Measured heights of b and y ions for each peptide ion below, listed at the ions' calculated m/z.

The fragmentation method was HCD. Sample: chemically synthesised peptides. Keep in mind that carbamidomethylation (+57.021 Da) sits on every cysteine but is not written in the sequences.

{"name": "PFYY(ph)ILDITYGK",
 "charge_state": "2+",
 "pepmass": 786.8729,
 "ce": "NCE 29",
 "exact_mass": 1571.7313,
 "peakList": [[1328.617,100,"y(10)+"],[245.128,83,"b(2)+"],[1165.554,62,"y(9)+"],[468.245,61,"y(4)+"],[992.417,55,"b(7)+"],[651.221,54,"b(4)+"],[367.198,53,"y(3)+"],[204.134,51,"y(2)+"],[809.440,50,"y(7)+"],[696.356,45,"y(6)+"],[764.305,44,"b(5)+"],[581.329,43,"y(5)+"],[922.524,39,"y(8)+"],[664.812,34,"y(10)++"],[738.347,34,"y(11)++"],[408.192,30,"b(3)+"],[877.390,26,"b(6)+"],[1475.686,25,"y(11)+"],[147.113,14,"y(1)+"],[1105.501,12,"b(8)+"],[1206.548,8,"b(9)+"],[1426.633,2,"b(11)+"]]}

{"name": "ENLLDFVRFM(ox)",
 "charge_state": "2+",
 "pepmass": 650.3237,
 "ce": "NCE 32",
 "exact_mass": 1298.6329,
 "peakList": [[830.387,100,"y(6)+"],[244.093,56,"b(2)+"],[943.471,51,"y(7)+"],[715.360,38,"y(5)+"],[357.177,27,"b(3)+"],[568.291,21,"y(4)+"],[469.223,19,"y(3)+"],[1056.555,16,"y(8)+"],[166.053,10,"y(1)+"],[313.122,6,"y(2)+"],[987.526,4,"b(8)+"],[358.183,3,"y(5)++"]]}

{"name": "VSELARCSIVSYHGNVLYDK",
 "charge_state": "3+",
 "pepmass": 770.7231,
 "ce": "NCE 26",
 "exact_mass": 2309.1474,
 "peakList": [[808.420,100,"y(7)+"],[473.243,76,"y(8)++"],[1082.528,75,"b(19)++"],[886.941,63,"b(16)++"],[945.479,59,"y(8)+"],[943.483,56,"b(17)++"],[262.140,53,"y(2)+"],[751.875,51,"b(13)++"],[147.113,49,"y(1)+"],[598.291,49,"y(10)++"],[1016.519,47,"b(9)+"],[425.203,46,"y(3)+"],[1195.574,42,"y(10)+"],[1025.015,39,"b(18)++"],[1365.683,34,"b(12)+"],[837.407,31,"b(15)++"],[1115.588,31,"b(10)+"],[647.825,27,"y(11)++"],[903.435,24,"b(8)+"],[538.287,22,"y(4)+"],[1202.620,22,"b(11)+"],[554.775,20,"y(9)++"],[429.234,19,"b(4)+"],[751.398,17,"y(6)+"],[1108.542,17,"y(9)+"],[1294.643,17,"y(11)+"],[508.763,15,"b(9)++"],[1106.047,15,"y(19)++"],[187.108,14,"b(2)+"],[452.221,14,"b(8)++"],[558.298,14,"b(10)++"],[500.271,12,"b(5)+"],[601.814,8,"b(11)++"],[780.385,8,"b(14)++"],[1062.531,8,"y(18)++"],[637.356,7,"y(5)+"],[941.467,7,"y(16)++"],[998.009,7,"y(17)++"]]}

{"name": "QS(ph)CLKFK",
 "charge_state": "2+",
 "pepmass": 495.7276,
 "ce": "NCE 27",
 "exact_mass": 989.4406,
 "peakList": [[294.181,100,"y(2)+"],[147.113,88,"y(1)+"],[422.276,53,"y(3)+"],[695.391,26,"y(5)+"],[535.360,19,"y(4)+"],[348.199,11,"y(5)++"],[862.389,11,"y(6)+"],[422.675,4,"b(6)++"],[569.179,4,"b(4)+"]]}

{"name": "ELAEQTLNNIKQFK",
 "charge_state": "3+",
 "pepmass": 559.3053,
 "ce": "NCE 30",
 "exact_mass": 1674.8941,
 "peakList": [[891.505,100,"y(7)+"],[777.462,49,"y(6)+"],[147.113,40,"y(1)+"],[422.240,39,"y(3)+"],[1004.589,37,"y(8)+"],[294.181,36,"y(2)+"],[1105.636,34,"y(9)+"],[717.391,29,"y(12)++"],[243.134,25,"b(2)+"],[446.256,23,"y(7)++"],[617.351,23,"y(10)++"],[553.322,20,"y(9)++"],[389.235,19,"y(6)++"],[502.798,15,"y(8)++"],[681.872,15,"y(11)++"],[672.320,9,"b(6)+"],[1233.695,6,"y(10)+"],[314.171,5,"b(3)+"],[785.404,5,"b(7)+"],[443.214,4,"b(4)+"]]}

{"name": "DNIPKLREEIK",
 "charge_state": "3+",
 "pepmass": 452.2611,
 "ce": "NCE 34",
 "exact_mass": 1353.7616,
 "peakList": [[506.811,100,"y(8)++"],[230.077,59,"b(2)+"],[147.113,52,"y(1)+"],[260.197,22,"y(2)+"],[563.353,12,"y(9)++"],[674.383,11,"y(5)+"],[458.285,7,"y(7)++"],[787.467,7,"y(6)+"],[548.293,5,"b(9)++"],[915.562,4,"y(7)+"],[419.251,3,"b(7)++"],[343.161,2,"b(3)+"],[389.239,2,"y(3)+"],[394.237,2,"y(6)++"],[604.835,2,"b(10)++"],[1012.615,2,"y(8)+"],[518.282,1,"y(4)+"],[620.375,1,"y(10)++"]]}

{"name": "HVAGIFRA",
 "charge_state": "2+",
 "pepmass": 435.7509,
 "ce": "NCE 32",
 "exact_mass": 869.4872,
 "peakList": [[634.367,100,"y(6)+"],[733.436,44,"y(7)+"],[563.330,32,"y(5)+"],[237.135,31,"b(2)+"],[393.224,2,"y(3)+"],[478.277,2,"b(5)+"],[246.156,1,"y(2)+"],[308.172,1,"b(3)+"]]}

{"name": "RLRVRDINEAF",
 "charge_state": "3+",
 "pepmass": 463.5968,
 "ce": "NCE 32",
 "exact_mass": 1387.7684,
 "peakList": [[576.833,100,"b(9)++"],[166.086,89,"y(1)+"],[512.312,45,"b(8)++"],[612.352,31,"b(10)++"],[398.749,24,"b(6)++"],[237.123,13,"y(2)+"],[341.235,12,"b(5)++"],[455.291,9,"b(7)++"],[213.650,2,"b(3)++"],[426.294,1,"b(3)+"]]}

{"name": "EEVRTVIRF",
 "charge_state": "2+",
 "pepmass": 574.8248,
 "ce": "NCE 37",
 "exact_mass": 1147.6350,
 "peakList": [[445.782,100,"y(7)++"],[492.285,56,"b(8)++"],[635.388,44,"y(5)+"],[259.092,28,"b(2)+"],[714.378,28,"b(6)+"],[827.462,28,"b(7)+"],[510.303,20,"y(8)++"],[534.340,16,"y(4)+"],[166.086,12,"y(1)+"],[322.187,12,"y(2)+"],[435.271,12,"y(3)+"],[514.262,8,"b(4)+"],[615.310,8,"b(5)+"]]}

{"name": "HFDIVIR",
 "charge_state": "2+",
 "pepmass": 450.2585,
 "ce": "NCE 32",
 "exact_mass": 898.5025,
 "peakList": [[762.451,100,"y(6)+"],[615.382,81,"y(5)+"],[500.355,46,"y(4)+"],[285.135,30,"b(2)+"],[175.119,20,"y(1)+"],[400.162,8,"b(3)+"],[387.271,7,"y(3)+"],[288.203,4,"y(2)+"]]}

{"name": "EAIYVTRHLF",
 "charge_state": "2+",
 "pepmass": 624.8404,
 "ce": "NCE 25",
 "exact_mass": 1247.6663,
 "peakList": [[935.510,100,"y(7)+"],[542.301,90,"b(9)++"],[673.378,58,"y(5)+"],[772.446,58,"y(6)+"],[524.801,57,"y(8)++"],[201.087,49,"b(2)+"],[485.759,44,"b(8)++"],[314.171,33,"b(3)+"],[970.510,32,"b(8)+"],[468.259,31,"y(7)++"],[279.170,16,"y(2)+"],[477.234,15,"b(4)+"],[560.319,15,"y(9)++"],[833.452,15,"b(7)+"],[1048.594,15,"y(8)+"],[572.330,12,"y(4)+"],[416.229,9,"y(3)+"],[166.086,6,"y(1)+"],[576.303,5,"b(5)+"],[386.727,2,"y(6)++"],[417.229,2,"b(7)++"]]}